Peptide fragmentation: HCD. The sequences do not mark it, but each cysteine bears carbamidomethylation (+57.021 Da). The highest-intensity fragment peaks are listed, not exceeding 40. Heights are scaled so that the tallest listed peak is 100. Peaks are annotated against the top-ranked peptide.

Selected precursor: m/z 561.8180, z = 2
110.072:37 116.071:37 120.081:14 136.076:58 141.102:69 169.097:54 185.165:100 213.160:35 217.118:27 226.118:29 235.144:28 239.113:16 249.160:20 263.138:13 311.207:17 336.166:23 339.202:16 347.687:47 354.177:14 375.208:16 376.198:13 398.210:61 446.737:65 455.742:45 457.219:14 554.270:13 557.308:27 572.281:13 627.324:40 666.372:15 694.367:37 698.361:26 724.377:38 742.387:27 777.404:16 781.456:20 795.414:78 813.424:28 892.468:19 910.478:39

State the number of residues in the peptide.
11 amino acid residues.

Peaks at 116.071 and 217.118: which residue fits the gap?
They sit 101.047 apart, and that matches threonine (T) (residue mass 101.048).

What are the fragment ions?
116.07 y1+ +P; 217.12 y2+ +T; 354.18 y3+ +H; 572.28 y5+ +FA; 742.39 y7+ +GL; 813.42 y8+ +A; 910.48 y9+ +P; 455.74 y9++; 213.16 b2+ +VL; 336.17 y3-H2O+; 554.27 y5-H2O+; 724.38 y7-H2O+; 795.41 y8-H2O+; 398.21 y8-H2O++; 892.47 y9-H2O+; 446.74 y9-H2O++; 185.17 a2+; 141.10 int(PA-CO); 169.10 int(PA); 226.12 int(PAG); 239.11 int(HT); 339.20 int(LPAG); 457.22 int(FAHT); 557.31 int(PAGLFA); 110.07 imm H; 120.08 imm F

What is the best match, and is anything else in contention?
VLPAGLFAHTP [0.99]